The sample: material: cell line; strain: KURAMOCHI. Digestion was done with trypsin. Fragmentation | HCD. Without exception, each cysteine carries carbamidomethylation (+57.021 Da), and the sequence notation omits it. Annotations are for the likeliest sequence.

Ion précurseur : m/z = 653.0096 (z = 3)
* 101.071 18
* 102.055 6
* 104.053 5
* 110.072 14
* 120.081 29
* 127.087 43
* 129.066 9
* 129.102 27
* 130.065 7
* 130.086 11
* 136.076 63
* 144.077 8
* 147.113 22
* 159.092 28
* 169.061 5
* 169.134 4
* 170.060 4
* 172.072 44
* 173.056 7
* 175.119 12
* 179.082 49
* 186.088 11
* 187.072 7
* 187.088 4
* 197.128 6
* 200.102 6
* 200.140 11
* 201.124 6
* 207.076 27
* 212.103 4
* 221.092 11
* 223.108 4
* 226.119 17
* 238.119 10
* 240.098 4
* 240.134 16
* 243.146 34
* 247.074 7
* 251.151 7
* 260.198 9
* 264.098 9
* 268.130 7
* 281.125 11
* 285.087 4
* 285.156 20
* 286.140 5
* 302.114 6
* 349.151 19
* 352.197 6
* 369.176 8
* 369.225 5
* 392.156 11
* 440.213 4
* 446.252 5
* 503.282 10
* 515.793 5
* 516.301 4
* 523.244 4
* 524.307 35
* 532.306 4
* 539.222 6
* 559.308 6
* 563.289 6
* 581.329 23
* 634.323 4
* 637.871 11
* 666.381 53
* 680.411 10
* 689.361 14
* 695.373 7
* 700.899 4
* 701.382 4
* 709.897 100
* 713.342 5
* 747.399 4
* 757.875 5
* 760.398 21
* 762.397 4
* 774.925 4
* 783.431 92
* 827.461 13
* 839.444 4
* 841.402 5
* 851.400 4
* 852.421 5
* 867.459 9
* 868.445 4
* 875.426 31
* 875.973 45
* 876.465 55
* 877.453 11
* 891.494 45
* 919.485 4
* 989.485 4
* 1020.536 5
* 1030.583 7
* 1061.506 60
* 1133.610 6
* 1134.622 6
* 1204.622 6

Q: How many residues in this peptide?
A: The peptide is 18 residues long.

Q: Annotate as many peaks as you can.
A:
175.119  y1
369.225  y3
680.411  y6
524.307  y10^2
581.329  y11^2
637.871  y12^2
666.381  y13^2
709.897  y14^2
783.431  y15^2
875.973  y17^2
207.076  b1
264.098  b2
392.156  b3
539.222  b4
352.197  y3-17
1030.583  y10-17
515.793  y10-17^2
700.899  y14-18^2
701.382  y14-17^2
774.925  y15-17^2
867.459  y17-17^2
179.082  a1
186.088  int GQ
212.103  int NP
285.156  int GLN
101.071  immonium Q
120.081  immonium F
136.076  immonium Y

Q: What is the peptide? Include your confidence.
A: [Carbamyl]-YGQFSGLNPGGRPITPPR - 99%

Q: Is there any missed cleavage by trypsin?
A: No missed cleavages.

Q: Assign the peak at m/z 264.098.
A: Ion: b2. m/z: 264.098. Corresponds to the first 2 residues (YG), charge 1+.

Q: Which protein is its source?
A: Serine/threonine-protein phosphatase PP1-alpha catalytic subunit (PPP1CA, P62136), residues 306 to 323.

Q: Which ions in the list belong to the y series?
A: y1, y3, y6, y10, y11, y12, y13, y14, y15 and y17.